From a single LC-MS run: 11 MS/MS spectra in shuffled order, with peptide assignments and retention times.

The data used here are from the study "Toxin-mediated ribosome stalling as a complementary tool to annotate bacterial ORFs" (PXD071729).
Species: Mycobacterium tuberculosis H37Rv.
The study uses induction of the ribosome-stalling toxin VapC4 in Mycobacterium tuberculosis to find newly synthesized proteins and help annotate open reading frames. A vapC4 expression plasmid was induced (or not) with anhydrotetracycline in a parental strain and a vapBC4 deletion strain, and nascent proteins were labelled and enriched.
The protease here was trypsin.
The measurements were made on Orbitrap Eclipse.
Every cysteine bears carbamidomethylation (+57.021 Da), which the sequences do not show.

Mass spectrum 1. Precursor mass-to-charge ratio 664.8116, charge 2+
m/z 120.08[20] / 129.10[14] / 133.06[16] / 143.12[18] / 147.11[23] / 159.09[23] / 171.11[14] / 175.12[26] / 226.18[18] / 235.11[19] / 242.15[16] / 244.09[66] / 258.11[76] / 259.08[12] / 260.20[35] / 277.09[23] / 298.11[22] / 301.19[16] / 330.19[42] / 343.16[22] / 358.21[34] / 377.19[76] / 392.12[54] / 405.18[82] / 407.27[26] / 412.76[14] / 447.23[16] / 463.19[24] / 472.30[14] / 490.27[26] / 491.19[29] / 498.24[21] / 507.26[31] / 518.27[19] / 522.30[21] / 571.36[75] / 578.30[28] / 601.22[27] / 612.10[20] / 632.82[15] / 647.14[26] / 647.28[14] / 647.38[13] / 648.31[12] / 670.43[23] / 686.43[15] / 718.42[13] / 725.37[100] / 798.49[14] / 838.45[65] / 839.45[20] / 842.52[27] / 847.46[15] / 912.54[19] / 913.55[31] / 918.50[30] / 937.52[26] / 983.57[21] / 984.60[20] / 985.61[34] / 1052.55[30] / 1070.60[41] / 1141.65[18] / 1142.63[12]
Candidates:
#1 M(+15.99)EDVIFAGTSSR: near certain, 99%
Marked peaks:
175.12,y1
507.26,y5
578.30,y6
725.37,y7
838.45,y8
937.52,y9
1052.55,y10
277.09,b2
392.12,b3
491.19,b4
518.27,y10-NH3++
259.08,b2-H2O
463.19,a4
632.82,precursor-CH4SO++
377.19,int(FAGT)
120.08,Imm-F
tR = 115.2 min

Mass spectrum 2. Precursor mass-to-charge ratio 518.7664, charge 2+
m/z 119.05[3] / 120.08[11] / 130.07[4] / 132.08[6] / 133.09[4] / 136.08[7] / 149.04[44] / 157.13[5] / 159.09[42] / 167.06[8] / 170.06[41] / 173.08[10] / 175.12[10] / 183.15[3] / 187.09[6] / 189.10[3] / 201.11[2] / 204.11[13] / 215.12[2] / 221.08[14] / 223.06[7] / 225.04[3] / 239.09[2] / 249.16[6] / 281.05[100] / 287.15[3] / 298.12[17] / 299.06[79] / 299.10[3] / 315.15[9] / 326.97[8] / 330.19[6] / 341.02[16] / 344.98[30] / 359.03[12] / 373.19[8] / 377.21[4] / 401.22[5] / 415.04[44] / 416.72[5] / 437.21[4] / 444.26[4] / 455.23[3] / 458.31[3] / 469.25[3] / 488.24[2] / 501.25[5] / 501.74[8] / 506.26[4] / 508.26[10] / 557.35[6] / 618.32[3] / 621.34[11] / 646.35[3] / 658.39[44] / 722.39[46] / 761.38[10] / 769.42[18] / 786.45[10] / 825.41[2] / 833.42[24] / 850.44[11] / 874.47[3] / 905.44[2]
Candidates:
#1 WQTLSM(+15.99)VR: near certain, 99%
Marked peaks:
175.12,y1
508.26,y4
621.34,y5
722.39,y6
850.44,y7
315.15,b2
444.26,y4-CH4SO
658.39,y6-CH4SO
786.45,y7-CH4SO
833.42,y7-NH3
416.72,y7-H2O++
298.12,b2-NH3
287.15,a2
159.09,Imm-W
tR = 126.1 min

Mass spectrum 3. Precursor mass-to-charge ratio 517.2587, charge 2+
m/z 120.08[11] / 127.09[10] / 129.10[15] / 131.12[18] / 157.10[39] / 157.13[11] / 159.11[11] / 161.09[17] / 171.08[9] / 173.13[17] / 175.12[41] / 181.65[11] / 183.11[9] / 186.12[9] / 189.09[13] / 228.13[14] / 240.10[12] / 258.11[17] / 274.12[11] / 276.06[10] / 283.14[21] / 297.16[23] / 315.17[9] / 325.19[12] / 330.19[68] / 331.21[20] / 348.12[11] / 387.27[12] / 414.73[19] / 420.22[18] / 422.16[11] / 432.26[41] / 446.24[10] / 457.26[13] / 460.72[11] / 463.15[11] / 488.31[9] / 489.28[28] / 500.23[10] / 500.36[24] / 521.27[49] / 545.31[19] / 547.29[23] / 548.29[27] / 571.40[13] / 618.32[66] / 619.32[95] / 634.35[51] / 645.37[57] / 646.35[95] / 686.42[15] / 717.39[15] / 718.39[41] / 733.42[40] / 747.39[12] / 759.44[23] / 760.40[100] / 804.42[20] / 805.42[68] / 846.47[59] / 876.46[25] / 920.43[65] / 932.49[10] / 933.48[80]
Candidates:
#1 ICDGVSNLR: near certain, 99%
Marked peaks:
175.12,y1
489.28,y4
645.37,y6
760.40,y7
920.43,y8
460.72,y8++
274.12,b2
Probable second peptide in the scan: VGASVADGLSR (2+, m/z 516.28): b2 157.10, b3 228.13, b4 315.17, y4 432.26, y5 547.29, y6 618.32, y7 717.39, y8 804.42, y10 932.49
tR = 103.7 min

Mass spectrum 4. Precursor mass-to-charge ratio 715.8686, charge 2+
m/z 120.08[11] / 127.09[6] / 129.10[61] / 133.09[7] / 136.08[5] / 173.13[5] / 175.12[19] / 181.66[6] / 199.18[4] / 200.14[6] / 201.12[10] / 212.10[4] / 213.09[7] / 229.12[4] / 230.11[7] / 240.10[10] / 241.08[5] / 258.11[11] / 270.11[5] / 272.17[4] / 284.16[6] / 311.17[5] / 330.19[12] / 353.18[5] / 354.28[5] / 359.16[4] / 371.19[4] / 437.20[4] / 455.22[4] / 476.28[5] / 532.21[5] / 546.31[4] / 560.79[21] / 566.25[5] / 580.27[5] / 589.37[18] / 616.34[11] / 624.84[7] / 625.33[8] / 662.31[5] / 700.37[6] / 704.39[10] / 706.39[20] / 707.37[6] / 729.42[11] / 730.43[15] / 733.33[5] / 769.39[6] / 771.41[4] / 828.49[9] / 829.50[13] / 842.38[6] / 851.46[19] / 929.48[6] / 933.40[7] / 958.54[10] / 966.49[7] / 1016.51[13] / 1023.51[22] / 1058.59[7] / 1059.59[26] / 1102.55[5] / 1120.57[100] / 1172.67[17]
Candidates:
#1 (-17.03)-QAKPGDFDLSTLR: near certain, 99%
Marked peaks:
175.12,y1
476.28,y4
589.37,y5
704.39,y6
851.46,y7
966.49,y8
1023.51,y9
1120.57,y10
560.79,y10++
624.84,y11++
311.17,b3
580.27,b6
842.38,b8
1102.55,y10-H2O
270.11,int(PGD)
532.21,int(PGDFD)
120.08,Imm-F
625.33,y11++ iso1
Probable second peptide in the scan: QEITEVIALQER (2+, m/z 714.89): b2 258.11, b3 371.19, y5 616.34, y6 729.42, y7 828.49, y9 1058.59
tR = 129.6 min

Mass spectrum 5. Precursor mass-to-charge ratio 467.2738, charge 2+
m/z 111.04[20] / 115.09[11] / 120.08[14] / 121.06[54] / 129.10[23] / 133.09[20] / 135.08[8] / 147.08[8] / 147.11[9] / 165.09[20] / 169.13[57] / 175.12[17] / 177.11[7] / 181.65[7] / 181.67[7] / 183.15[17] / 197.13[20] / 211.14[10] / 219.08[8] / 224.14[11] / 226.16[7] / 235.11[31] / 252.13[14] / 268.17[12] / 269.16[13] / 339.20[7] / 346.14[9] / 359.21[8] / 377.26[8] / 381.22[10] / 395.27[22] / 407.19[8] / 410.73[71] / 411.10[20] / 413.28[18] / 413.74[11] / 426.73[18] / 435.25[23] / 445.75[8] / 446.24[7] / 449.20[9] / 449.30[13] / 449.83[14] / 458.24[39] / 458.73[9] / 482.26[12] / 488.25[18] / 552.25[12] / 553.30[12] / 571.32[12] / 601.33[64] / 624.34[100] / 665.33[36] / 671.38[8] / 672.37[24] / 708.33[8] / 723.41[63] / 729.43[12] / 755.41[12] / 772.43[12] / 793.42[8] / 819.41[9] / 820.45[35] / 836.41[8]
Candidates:
#1 IPVAATSFK: near certain, 99%
Marked peaks:
147.11,y1
381.22,y3
482.26,y4
553.30,y5
624.34,y6
723.41,y7
820.45,y8
410.73,y8++
211.14,b2
129.10,y1-H2O
183.15,a2
268.17,int(PVA)
339.20,int(PVAA)
120.08,Imm-F
tR = 123.4 min

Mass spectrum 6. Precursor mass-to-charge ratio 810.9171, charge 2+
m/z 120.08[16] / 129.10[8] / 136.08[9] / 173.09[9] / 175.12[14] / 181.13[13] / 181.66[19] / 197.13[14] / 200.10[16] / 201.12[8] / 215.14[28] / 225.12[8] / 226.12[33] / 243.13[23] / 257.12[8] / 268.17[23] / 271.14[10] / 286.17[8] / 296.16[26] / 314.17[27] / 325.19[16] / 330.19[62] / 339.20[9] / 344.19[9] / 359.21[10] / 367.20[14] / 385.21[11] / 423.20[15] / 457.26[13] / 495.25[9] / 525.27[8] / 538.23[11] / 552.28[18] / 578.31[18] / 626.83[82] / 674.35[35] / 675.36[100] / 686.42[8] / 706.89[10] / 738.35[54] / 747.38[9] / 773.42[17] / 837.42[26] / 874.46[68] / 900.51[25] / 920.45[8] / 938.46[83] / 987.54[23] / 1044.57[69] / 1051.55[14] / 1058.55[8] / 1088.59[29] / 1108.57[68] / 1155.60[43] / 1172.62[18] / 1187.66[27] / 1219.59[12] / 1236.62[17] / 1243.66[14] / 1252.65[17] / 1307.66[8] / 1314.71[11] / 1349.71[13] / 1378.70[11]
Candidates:
#1 ELAAQGITVSIDTM(+15.99)R: near certain, 99%
Marked peaks:
175.12,y1
423.20,y3
538.23,y4
738.35,y6
837.42,y7
938.46,y8
1051.55,y9
1108.57,y10
1236.62,y11
1307.66,y12
1378.70,y13
243.13,b2
314.17,b3
385.21,b4
359.21,y3-CH4SO
674.35,y6-CH4SO
773.42,y7-CH4SO
874.46,y8-CH4SO
920.45,y8-H2O
1044.57,y10-CH4SO
1219.59,y11-NH3
1243.66,y12-CH4SO
1314.71,y13-CH4SO
225.12,b2-H2O
296.16,b3-H2O
367.20,b4-H2O
495.25,b5-H2O
552.28,b6-H2O
215.14,a2
257.12,int(AQG)
271.14,int(AAQ)
tR = 118.9 min

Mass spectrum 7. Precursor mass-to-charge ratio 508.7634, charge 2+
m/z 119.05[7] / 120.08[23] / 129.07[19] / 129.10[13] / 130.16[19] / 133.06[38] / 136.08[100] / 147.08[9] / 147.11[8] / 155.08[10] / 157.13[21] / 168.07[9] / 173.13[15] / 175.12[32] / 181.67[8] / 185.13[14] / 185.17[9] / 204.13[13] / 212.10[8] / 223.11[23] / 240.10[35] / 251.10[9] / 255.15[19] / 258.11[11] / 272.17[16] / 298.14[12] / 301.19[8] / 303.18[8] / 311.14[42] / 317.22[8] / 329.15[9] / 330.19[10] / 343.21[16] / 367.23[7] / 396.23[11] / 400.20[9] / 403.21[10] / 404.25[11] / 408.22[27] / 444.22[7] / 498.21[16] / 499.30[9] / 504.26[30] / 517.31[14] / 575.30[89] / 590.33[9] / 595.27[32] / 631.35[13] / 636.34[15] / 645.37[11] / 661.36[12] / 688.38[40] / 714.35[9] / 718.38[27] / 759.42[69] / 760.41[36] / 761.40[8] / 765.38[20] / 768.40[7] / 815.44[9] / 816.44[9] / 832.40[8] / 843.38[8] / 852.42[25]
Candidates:
#1 EQAIATMPR: near certain, 99%
Marked peaks:
175.12,y1
272.17,y2
403.21,y3
504.26,y4
575.30,y5
688.38,y6
759.42,y7
258.11,b2
329.15,b3
255.15,y2-NH3
240.10,b2-H2O
311.14,b3-H2O
Probable second peptide in the scan: YSETMSLGK (2+, m/z 508.24): y1 147.11, y2 204.13, b2 251.10, y3 317.22, y6 636.34, y7 765.38, y8 852.42
tR = 104.7 min

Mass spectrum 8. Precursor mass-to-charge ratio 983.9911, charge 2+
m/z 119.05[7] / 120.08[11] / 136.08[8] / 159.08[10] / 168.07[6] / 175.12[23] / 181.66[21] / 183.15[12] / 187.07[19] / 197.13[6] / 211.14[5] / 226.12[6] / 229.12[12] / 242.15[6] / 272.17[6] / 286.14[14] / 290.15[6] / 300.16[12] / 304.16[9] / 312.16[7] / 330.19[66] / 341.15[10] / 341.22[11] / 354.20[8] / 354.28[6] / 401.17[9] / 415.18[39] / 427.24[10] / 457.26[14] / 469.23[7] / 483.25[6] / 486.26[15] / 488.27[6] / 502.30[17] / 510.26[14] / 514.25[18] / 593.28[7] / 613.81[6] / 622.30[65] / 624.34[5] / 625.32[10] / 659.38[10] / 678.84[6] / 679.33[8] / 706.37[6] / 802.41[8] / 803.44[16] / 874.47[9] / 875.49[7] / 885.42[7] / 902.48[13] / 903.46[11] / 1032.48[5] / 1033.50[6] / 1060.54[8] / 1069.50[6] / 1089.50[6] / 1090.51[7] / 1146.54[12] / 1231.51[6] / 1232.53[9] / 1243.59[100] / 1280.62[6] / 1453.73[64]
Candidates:
#1 GELDVPLPGGETANDVLDR: near certain, 99%
Marked peaks:
175.12,y1
290.15,y2
502.30,y4
802.41,y7
903.46,y8
1146.54,y11
1243.59,y12
622.30,y12++
678.84,y13++
1453.73,y14
187.07,b2
300.16,b3
415.18,b4
514.25,b5
803.44,b8-H2O
159.08,a2
486.26,a5
183.15,int(PL-CO)
197.13,int(VP)
211.14,int(PL)
229.12,int(LD)
312.16,int(DVP)
341.15,int(PGGE)
tR = 129.6 min

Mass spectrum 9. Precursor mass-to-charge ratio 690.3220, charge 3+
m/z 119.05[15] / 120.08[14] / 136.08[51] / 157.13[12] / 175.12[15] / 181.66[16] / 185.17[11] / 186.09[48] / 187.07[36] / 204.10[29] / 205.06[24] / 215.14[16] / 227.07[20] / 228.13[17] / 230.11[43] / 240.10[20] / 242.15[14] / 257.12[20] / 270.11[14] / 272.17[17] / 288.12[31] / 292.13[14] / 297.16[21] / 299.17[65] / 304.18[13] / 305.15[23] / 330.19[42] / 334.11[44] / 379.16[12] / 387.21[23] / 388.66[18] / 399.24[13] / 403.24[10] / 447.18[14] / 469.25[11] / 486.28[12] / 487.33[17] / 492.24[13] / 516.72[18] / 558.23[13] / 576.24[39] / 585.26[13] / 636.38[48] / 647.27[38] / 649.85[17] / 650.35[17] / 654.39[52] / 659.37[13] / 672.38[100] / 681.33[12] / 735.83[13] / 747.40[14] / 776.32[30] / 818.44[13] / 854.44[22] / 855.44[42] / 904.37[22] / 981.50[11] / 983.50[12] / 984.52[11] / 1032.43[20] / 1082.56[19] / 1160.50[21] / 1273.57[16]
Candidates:
#1 M(+15.99)GELEAEQQQLQSYITQG: near certain, 99%
Marked peaks:
204.10,y2
305.15,y3
205.06,b2
334.11,b3
576.24,b5
647.27,b6
776.32,b7
904.37,b8
1032.43,b9
1160.50,b10
1273.57,b11
186.09,y2-H2O
187.07,y2-NH3
288.12,y3-NH3
270.11,b3-CH4SO
558.23,b5-H2O
379.16,int(QSY)
492.24,int(LQSY)
136.08,Imm-Y
tR = 103.7 min

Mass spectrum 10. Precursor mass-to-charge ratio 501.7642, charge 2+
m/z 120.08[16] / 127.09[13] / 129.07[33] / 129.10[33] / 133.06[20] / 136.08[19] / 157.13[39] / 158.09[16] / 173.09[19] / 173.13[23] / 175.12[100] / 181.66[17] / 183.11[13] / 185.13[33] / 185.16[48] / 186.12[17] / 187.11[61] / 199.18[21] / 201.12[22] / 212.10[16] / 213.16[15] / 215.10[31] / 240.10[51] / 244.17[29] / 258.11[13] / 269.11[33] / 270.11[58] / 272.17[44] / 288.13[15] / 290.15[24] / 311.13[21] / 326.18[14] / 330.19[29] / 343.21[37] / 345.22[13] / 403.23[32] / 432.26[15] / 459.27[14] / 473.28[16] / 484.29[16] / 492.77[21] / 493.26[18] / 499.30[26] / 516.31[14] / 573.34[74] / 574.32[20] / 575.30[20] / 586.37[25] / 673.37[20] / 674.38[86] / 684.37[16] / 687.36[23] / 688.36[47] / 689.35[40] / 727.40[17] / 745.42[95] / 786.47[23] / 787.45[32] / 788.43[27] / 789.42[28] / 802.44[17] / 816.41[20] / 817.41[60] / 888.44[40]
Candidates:
#1 EQATGLIDR: near certain, 99%
Marked peaks:
175.12,y1
290.15,y2
403.23,y3
516.31,y4
573.34,y5
674.38,y6
745.42,y7
258.11,b2
158.09,y1-NH3
727.40,y7-H2O
240.10,b2-H2O
311.13,b3-H2O
493.26,precursor-NH3++
Probable second peptide in the scan: IAEGMGVPAR (2+, m/z 500.77): b2 185.13, y3 343.21, y5 499.30, y7 687.36, y8 816.41
tR = 104.9 min

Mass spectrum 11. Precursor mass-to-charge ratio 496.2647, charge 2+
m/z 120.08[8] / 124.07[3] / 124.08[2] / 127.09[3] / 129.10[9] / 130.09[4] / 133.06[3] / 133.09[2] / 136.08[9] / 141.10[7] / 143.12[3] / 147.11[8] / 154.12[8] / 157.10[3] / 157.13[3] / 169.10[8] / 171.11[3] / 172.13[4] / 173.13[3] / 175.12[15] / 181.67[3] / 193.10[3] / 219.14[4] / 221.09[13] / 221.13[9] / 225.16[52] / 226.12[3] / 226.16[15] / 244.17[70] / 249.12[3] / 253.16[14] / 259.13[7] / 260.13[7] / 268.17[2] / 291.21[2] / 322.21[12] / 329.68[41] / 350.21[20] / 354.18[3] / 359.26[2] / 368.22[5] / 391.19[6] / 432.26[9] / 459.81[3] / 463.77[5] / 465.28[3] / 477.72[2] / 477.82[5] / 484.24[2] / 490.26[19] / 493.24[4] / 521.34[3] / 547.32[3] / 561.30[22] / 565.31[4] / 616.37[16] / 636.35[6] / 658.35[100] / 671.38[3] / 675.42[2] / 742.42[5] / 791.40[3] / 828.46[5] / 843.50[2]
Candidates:
#1 YGIPAVTDR: near certain, 99%
Marked peaks:
175.12,y1
391.19,y3
490.26,y4
561.30,y5
658.35,y6
329.68,y6++
828.46,y8
221.09,b2
193.10,a2
268.17,int(GIP)
484.24,int(PAVTD)
136.08,Imm-Y
tR = 118.4 min